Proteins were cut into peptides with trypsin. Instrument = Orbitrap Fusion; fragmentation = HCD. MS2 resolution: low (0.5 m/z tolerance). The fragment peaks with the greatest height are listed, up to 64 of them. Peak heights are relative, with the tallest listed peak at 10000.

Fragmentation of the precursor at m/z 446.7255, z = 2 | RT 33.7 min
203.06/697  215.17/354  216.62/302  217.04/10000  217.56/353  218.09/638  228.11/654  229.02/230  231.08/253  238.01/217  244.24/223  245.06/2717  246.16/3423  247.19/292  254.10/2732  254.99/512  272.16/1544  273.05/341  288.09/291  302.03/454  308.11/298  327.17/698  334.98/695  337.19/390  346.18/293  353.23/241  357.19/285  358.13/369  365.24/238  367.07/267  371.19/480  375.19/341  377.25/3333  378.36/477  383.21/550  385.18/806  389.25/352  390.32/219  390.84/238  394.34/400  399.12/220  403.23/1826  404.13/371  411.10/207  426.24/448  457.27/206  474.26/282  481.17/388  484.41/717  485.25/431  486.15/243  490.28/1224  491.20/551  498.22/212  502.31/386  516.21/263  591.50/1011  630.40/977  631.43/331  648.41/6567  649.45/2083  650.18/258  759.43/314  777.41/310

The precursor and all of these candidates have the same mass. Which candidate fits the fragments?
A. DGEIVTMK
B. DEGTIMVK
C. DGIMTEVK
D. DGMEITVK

DEGTIMVK, labeled B. Looking at matched b and y ions, we get 4 for A, 11 for B, 4 for C and 4 for D.

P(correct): 0.99
Peak annotations: a2 = 217.04; b2 = 245.06; y2 = 246.16; b3 = 302.03; y3 = 377.25; y3 13C = 378.36; b4-H2O = 385.18; b4 = 403.23; b4 13C = 404.13; y4 = 490.28; y4 13C = 491.20; b5-H2O = 498.22; b5 = 516.21; y5 = 591.50; y6-H2O = 630.40; y6 = 648.41; y6 13C = 649.45; y7-H2O = 759.43; y7 = 777.41